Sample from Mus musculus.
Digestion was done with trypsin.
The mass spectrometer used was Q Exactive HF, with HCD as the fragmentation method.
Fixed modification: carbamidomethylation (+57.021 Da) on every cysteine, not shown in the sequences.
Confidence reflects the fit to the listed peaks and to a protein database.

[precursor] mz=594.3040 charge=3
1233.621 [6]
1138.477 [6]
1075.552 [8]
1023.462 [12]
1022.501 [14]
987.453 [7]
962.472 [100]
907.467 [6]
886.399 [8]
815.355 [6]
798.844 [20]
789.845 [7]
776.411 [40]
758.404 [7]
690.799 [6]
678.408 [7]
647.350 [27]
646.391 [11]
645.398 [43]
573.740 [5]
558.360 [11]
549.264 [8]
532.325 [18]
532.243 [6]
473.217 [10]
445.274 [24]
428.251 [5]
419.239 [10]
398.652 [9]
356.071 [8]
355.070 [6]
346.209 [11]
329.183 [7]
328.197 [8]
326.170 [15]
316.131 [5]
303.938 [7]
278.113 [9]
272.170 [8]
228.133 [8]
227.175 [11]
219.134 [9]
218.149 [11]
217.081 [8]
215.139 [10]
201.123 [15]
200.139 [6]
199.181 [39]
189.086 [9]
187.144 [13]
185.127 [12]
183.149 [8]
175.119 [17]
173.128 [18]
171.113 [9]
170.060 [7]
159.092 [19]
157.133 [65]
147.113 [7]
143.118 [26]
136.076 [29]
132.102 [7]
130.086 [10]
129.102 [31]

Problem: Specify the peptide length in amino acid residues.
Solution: It contains 16 residues.

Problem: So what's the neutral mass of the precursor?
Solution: Evaluating 3 × (m/z − 1.00728) gives 1779.890 Da.

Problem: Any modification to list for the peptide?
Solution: No reportable modification.

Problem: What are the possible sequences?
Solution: GIYNTPLDMMSIVQAK
Match confidence: secure, 99%

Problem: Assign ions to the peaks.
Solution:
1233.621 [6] none
1138.477 [6] none
1075.552 [8] none
1023.462 [12] none
1022.501 [14] y9
987.453 [7] b9-H2O
962.472 [100] none
907.467 [6] y8
886.399 [8] none
815.355 [6] none
798.844 [20] none
789.845 [7] none
776.411 [40] none
758.404 [7] none
690.799 [6] none
678.408 [7] none
647.350 [27] none
646.391 [11] none
645.398 [43] y6
573.740 [5] none
558.360 [11] y5
549.264 [8] b5
532.325 [18] none
532.243 [6] b5-NH3
473.217 [10] none
445.274 [24] y4
428.251 [5] y4-NH3
419.239 [10] none
398.652 [9] none
356.071 [8] none
355.070 [6] none
346.209 [11] y3
329.183 [7] y3-NH3
328.197 [8] y3-H2O
326.170 [15] int PLD
316.131 [5] none
303.938 [7] none
278.113 [9] none
272.170 [8] none
228.133 [8] none
227.175 [11] none
219.134 [9] none
218.149 [11] y2
217.081 [8] none
215.139 [10] none
201.123 [15] y2-NH3
200.139 [6] y2-H2O
199.181 [39] none
189.086 [9] none
187.144 [13] none
185.127 [12] none
183.149 [8] none
175.119 [17] none
173.128 [18] none
171.113 [9] b2
170.060 [7] none
159.092 [19] none
157.133 [65] none
147.113 [7] y1
143.118 [26] a2
136.076 [29] Imm-Y
132.102 [7] none
130.086 [10] y1-NH3
129.102 [31] y1-H2O

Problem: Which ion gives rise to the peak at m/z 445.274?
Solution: m/z 445.274 = y4; the last 4 residues (VQAK), charge 1+.

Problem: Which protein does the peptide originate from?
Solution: Nebulin (Neb, A0A571BF58), residues 4294 to 4309.